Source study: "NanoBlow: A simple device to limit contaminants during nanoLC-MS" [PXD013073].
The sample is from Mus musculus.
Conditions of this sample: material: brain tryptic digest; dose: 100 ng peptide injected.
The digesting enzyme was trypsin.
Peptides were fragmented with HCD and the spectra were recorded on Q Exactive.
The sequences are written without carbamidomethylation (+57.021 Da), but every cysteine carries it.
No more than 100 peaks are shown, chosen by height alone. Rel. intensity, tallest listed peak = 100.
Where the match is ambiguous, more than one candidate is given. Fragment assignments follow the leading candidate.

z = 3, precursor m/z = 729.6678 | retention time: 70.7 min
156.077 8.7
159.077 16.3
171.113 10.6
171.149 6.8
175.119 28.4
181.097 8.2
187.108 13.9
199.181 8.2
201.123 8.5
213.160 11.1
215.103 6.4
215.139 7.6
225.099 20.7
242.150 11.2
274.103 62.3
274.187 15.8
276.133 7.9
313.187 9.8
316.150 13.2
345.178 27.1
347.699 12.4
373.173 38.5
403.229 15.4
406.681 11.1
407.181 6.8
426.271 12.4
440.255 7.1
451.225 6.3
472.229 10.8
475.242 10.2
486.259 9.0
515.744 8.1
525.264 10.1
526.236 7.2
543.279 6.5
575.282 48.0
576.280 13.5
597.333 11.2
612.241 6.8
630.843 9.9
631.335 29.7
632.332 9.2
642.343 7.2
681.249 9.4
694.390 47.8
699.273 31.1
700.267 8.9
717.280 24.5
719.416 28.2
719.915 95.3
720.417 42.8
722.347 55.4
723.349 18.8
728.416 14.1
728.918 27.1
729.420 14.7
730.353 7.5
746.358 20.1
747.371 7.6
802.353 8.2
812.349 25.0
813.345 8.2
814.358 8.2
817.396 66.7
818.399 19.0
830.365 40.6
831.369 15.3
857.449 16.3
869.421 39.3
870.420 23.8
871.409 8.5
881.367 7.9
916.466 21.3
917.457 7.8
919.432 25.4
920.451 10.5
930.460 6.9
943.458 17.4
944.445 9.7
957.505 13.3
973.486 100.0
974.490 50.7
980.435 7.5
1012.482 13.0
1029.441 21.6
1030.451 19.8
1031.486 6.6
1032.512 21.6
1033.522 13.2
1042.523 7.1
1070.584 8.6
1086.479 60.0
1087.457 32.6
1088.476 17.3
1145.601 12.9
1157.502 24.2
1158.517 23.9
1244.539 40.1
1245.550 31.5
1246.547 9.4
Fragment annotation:
* 175.12 = y1
* 225.10 = b2
* 274.19 = y2
* 403.23 = y3
* 406.68 = b9-H2O^2+
* 407.18 = b9-H2O^2+ 13C
* 472.23 = b10^2+
* 515.74 = b11^2+
* 575.28 = y5
* 576.28 = y5 13C
* 612.24 = b7-H2O
* 699.27 = b8-H2O
* 717.28 = b8
* 722.35 = y6
* 723.35 = y6 13C
* 812.35 = b9-H2O
* 813.35 = b9-H2O 13C
* 830.37 = b9
* 831.37 = b9 13C
* 869.42 = y7
* 870.42 = y7 13C
* 943.46 = b10
* 1012.48 = b11-H2O
* 1029.44 = y8
* 1030.45 = y8 13C
* 1086.48 = y9
* 1157.50 = y10
* 1244.54 = y11
* 1245.55 = y11 13C
* 1246.55 = y11 13C2
Sequence: SHSGSSSSLLSAGCFFGDEVR
Reliability: high, 99%
Modifications: only the fixed ones
Formula: C91H139N27O34S
Mass error: +5.4 ppm
Explained intensity: 35%
Bonds covered: 13 of 20
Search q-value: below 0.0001
Source protein: Tectonin beta-propeller repeat-containing protein 1 (Tecpr1, Q80VP0)
Observed mass: 2185.982 Da